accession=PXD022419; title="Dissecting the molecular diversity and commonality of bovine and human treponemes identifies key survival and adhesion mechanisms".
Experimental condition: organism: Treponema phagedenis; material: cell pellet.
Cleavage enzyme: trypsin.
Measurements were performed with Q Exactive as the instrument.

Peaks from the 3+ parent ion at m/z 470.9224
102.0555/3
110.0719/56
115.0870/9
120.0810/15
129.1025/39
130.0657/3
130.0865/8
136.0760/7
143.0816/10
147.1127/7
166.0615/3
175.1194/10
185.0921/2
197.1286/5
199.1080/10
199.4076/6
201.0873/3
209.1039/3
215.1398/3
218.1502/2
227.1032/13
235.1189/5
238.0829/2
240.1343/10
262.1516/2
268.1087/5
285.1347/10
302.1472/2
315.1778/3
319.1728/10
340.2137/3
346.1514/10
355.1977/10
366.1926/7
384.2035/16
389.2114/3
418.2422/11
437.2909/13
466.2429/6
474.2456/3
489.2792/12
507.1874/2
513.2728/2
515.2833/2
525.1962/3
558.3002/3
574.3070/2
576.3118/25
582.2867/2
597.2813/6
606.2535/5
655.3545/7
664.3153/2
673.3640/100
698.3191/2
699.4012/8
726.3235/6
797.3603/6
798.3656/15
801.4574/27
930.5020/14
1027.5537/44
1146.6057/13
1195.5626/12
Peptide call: VFHPEKPSAVGSR
Confidence in the match: firm
Close rivals: -
Calculated monoisotopic mass: 1409.7415 Da
Precursor mass error: +2.7 ppm
Share of listed intensity explained: 64%
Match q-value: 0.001
Observed mass: 1409.745 Da
Residues whose order the peaks leave open: V1-H3
Fragment assignments:
y1: 175.1194
y2: 262.1516
y3: 319.1728
y4: 418.2422
y5: 489.2792
y6: 576.3118
y7: 673.3640
y8: 801.4574
y9: 930.5020
y10: 1027.5537
b3: 384.2035
y3-NH3: 302.1472
y6-H2O: 558.3002
y7-H2O: 655.3545
y11-H2O: 1146.6057
b3-H2O: 366.1926
internal-PS: 185.0921
internal-PE-CO: 199.1080
internal-PE: 227.1032
internal-HP: 235.1189
internal-FH: 285.1347
internal-PEK: 355.1977
imm E: 102.0555
imm H: 110.0719
imm F: 120.0810